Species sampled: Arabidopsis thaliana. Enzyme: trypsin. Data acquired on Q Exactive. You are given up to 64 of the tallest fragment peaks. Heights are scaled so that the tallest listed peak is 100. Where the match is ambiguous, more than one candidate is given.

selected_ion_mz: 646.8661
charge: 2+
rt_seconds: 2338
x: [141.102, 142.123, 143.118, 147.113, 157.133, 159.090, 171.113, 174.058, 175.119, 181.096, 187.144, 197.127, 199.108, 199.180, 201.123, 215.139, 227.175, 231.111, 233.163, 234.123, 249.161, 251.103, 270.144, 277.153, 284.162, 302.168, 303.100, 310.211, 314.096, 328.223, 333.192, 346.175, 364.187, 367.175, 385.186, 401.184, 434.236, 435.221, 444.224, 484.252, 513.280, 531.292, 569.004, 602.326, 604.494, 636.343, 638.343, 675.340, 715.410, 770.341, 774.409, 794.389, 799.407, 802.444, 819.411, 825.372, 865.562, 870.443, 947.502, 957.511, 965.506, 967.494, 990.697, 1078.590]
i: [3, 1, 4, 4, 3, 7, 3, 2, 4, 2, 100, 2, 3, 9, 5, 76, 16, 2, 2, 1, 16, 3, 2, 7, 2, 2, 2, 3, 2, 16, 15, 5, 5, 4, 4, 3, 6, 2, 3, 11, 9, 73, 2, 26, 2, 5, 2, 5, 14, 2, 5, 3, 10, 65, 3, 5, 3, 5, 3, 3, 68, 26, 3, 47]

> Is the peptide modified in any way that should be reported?
No modification to report.

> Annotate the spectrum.
y1 147.113; y2 333.192; y3 434.236; y4 531.292; y5 602.326; y6 715.410; y7 802.444; y8 965.506; y9 1078.590; b2 215.139; b3 328.223; y4-H2O 513.280; y8-H2O 947.502; b2-H2O 197.127; b3-H2O 310.211; a2 187.144; internal PT-CO 171.113; internal PT-H2O 181.096; internal PT 199.108; internal LL-CO 199.180; internal SL 201.123; internal LL 227.175; internal LY-CO 249.161; internal YS 251.103; internal APT 270.144; internal LY 277.153; internal LYS-H2O 346.175; internal LYS 364.187; internal PTW-H2O 367.175; internal PTW 385.186; internal YSLA 435.221; imm W 159.090

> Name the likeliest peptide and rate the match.
TLLYSLAPTWK
Match confidence: confident, 99%

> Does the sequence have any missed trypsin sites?
No.